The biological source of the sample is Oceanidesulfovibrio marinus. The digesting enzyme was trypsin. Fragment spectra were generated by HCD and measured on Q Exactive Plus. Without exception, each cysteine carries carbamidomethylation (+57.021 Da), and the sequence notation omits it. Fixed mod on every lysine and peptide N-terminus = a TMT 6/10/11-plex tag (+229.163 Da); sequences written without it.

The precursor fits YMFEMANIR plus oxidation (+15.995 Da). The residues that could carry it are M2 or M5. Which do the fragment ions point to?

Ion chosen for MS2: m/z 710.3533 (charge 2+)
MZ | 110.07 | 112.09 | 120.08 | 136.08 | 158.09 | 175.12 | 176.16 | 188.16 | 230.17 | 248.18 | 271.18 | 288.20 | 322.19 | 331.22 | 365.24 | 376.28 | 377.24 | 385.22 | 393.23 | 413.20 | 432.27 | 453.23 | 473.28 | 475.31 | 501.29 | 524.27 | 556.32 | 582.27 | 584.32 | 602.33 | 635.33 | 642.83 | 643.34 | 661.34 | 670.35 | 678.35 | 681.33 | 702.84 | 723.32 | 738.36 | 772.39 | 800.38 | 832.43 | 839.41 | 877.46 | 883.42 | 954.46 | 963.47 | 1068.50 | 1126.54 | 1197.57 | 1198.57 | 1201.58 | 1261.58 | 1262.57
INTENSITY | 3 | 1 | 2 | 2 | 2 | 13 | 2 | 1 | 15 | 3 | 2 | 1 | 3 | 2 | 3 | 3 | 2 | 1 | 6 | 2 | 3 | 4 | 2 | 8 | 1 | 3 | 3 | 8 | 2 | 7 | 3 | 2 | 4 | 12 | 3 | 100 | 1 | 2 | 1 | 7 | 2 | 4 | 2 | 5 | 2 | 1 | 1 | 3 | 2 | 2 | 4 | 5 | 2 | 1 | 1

A fit to b2 at 524.27 and b4 at 800.38 is obtained with M5 and not with M2. Site assignment: M5 (YMFEM(+15.99)ANIR).

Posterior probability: 99%
Peak assignments:
- Imm-R-NH3, 112.09
- Imm-F, 120.08
- Imm-Y, 136.08
- y1-NH3, 158.09
- y1, 175.12
- cleaved tag, 230.17
- y2-NH3, 271.18
- y2, 288.20
- a1, 365.24
- y3-NH3, 385.22
- b1, 393.23
- y4, 473.28
- b2, 524.27
- y5-CH4SO, 556.32
- a3, 643.34
- parent-CH4SO++, 678.35
- a4, 772.39
- b4, 800.38
- y7-CH4SO, 832.43
- b5-CH4SO, 883.42
- b6-CH4SO, 954.46
- y8-CH4SO, 963.47
- b7-CH4SO, 1068.50